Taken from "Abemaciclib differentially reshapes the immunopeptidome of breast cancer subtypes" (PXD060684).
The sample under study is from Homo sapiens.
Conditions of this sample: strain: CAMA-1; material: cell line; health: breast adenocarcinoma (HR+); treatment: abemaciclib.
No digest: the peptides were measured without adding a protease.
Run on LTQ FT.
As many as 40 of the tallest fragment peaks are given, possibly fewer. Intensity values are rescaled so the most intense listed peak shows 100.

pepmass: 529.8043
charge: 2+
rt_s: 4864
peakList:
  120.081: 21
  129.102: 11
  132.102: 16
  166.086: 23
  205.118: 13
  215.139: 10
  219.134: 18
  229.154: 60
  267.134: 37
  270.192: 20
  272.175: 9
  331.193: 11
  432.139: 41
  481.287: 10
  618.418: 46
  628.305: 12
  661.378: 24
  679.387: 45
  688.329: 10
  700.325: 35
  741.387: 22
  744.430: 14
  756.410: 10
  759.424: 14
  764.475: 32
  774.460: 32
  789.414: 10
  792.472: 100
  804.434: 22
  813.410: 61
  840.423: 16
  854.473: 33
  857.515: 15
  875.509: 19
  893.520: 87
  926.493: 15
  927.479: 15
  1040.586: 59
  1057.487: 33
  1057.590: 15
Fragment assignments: 166.086 [y1]; 267.134 [y2]; 789.414 [y8]; 270.192 [b2]; 481.287 [b5]; 679.387 [b7]; 792.472 [b8]; 893.520 [b9]; 661.378 [b7-H2O]; 331.193 [b7-H2O++]; 774.460 [b8-H2O]; 875.509 [b9-H2O]; 764.475 [a8]; 215.139 [internal-TL]; 120.081 [Imm-F]
Putative peptide: RLPGGPTLTF
Confidence: 99%
Modified residues: none
Share of listed intensity explained: 44%
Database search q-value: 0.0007
Protein's organism: Homo sapiens
Measured neutral mass: 1057.594 Da
Order taken from the database: R1-L2, P3-G5, P6-T7